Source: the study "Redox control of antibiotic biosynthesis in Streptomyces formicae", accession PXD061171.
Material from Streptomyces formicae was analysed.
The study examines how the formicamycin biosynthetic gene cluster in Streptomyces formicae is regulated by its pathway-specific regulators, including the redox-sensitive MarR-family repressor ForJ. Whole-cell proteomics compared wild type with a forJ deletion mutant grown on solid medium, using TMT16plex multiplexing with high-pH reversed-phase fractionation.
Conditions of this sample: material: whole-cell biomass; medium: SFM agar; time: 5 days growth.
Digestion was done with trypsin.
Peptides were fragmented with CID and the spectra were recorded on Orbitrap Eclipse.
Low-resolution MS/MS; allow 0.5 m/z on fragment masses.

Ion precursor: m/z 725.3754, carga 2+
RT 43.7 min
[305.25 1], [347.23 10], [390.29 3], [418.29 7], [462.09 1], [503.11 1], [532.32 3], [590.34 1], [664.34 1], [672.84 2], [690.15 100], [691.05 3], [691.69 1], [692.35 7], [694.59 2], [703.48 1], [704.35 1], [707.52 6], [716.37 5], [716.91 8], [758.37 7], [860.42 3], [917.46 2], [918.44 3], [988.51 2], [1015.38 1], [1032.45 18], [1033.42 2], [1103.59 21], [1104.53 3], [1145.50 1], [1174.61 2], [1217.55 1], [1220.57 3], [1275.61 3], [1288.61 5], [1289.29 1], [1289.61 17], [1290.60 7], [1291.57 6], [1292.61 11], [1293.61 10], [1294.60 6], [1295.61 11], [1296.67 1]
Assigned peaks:
347.23,y3
758.37,y8
918.44,y9
1032.45,y10
418.29,b1
532.32,b2
692.35,b3
860.42,b5
917.46,b6
988.51,b7
1103.59,b8
1174.61,b9
1275.61,b10
390.29,a1
664.34,a3
716.37,precursor-H2O^2
1033.42,y10 isotope
1104.53,b8 isotope
Call: [TMTpro]-INC[Carbamidomethyl]PAGADATR
Conf.: 0.99
Not ruled out: n/a
Mods: a TMTpro tag on the N-terminus and carbamidomethylation on C3
Calculated mass: 1448.7367 Da
Precursor mass error: -0.3 ppm
Bond coverage: 9 of 10
Species: Streptomyces formicae
Measured neutral mass: 1448.736 Da